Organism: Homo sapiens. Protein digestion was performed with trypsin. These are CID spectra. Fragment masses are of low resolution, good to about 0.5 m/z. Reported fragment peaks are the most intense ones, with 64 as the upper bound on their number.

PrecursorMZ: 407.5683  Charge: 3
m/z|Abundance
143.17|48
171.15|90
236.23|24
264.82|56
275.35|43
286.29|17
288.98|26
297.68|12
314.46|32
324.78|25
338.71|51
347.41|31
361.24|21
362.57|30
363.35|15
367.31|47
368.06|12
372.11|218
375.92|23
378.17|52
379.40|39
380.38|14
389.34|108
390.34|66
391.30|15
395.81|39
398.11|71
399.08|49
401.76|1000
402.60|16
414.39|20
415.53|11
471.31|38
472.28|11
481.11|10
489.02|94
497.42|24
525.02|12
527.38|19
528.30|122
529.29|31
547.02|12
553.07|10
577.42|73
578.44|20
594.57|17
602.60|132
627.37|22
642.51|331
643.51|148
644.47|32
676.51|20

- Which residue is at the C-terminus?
  Alanine, A.

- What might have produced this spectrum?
  QVRPIVGPFHA - 0.98

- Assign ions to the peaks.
  precursor-18^3+ 401.76, y5 528.30, b9-18^2+ or y9-17^2+ 489.02, y5^2+ 264.82, y4 471.31, y5 iso1 529.29, b6^2+ 347.41, y9^2+ 497.42, b7^2+ 375.92, y6 627.37, y4 iso1 472.28

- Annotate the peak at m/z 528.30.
  The identity of the m/z 528.30 peak is y5: the last 5 residues (GPFHA), charge 1+.